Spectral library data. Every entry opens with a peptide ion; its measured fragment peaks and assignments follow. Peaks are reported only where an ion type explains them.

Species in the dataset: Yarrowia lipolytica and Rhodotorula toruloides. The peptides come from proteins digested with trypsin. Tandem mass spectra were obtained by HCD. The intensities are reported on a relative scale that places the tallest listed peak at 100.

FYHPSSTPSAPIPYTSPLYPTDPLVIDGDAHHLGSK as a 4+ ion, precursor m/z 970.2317
183.147 ... 14 int(PI-CO)
211.142 ... 12 int(PI)
233.127 ... 16 int(PY-CO)
261.122 ... 14 int(PY)
291.164 ... 5 y3
344.159 ... 10 int(PYT-H2O)
362.169 ... 12 int(PYT)
374.205 ... 7 int(IPY)
448.197 ... 9 b3
449.203 ... 9 int(PYTS)
461.235 ... 6 y9^2+
477.198 ... 4 int(YPTD)
529.239 ... 9 b10-H2O^2+
538.246 ... 5 b10^2+
541.308 ... 5 y5
577.766 ... 13 b11-H2O^2+
586.770 ... 22 b11^2+
623.339 ... 6 int(PTDPLV)
659.338 ... 5 int(PIPYTS)
687.329 ... 11 int(PLYPTD)
715.702 ... 13 y20^3+
729.888 ... 16 y14^2+
749.402 ... 6 y7
802.348 ... 9 b7-H2O
820.366 ... 10 b7
823.897 ... 4 b15^2+
858.406 ... 5 b16-H2O^2+
865.101 ... 53 y24^3+
867.416 ... 4 b16^2+
877.447 ... 7 y17-H2O^2+
886.452 ... 74 y17^2+
921.453 ... 17 y9
967.982 ... 32 y18^2+
1024.522 ... 5 y19^2+
1036.481 ... 16 y10
1057.476 ... 9 b10-H2O
1073.052 ... 85 y20^2+
1075.483 ... 45 b10
1116.569 ... 30 y21^2+
1149.565 ... 18 y11
1167.096 ... 16 y22^2+
1172.530 ... 6 b11
1248.628 ... 18 y12
1257.632 ... 14 a12
1285.622 ... 100 b12
1288.141 ... 6 y24-H2O^2+
1297.149 ... 64 y24^2+
1458.770 ... 38 y14
1646.765 ... 4 b15
1733.822 ... 4 b16
1771.901 ... 20 y17
Probability: 0.99